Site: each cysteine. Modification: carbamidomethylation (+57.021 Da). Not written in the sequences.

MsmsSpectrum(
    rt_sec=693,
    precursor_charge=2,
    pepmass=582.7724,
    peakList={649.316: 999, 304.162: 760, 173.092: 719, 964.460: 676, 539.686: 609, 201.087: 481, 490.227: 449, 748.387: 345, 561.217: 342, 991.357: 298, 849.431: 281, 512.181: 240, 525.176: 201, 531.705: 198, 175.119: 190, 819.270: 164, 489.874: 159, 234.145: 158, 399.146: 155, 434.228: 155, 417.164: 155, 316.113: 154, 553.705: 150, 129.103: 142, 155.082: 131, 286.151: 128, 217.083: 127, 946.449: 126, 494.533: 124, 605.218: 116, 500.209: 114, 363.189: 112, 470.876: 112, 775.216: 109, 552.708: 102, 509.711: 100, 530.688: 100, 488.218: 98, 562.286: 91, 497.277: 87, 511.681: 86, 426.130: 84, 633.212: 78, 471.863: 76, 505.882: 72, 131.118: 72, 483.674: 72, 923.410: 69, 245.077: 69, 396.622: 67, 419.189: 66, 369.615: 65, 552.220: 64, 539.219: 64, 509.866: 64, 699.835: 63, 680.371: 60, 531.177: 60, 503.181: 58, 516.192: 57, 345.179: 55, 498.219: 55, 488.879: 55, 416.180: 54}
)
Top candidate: AEDTVSQAESK
Certainty: almost certain
Mods: none
Calculated monoisotopic mass: 1163.5306 Da
Precursor error: -0.3 ppm
Explained intensity: 44%
Bonds covered: 8 of 10
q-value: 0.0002
Observed mass: 1163.530 Da
Order not fixed by the main ion series: A1-E2, S10-K11
Ion assignments: y1-H2O at 129.10, a2 at 173.09, b2 at 201.09, DT internal at 217.08, y2 at 234.15, ED internal at 245.08, b3 at 316.11, y3-H2O at 345.18, y3 at 363.19, b4-H2O at 399.15, SQAE internal at 416.18, b4 at 417.16, y4 at 434.23, b5-H2O at 498.22, y5 at 562.29, y6 at 649.32, y7 at 748.39, y8 at 849.43, y9-H2O at 946.45, y9 at 964.46

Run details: Digest: trypsin. Precursors were fragmented using HCD; instrument: LTQ Orbitrap Elite.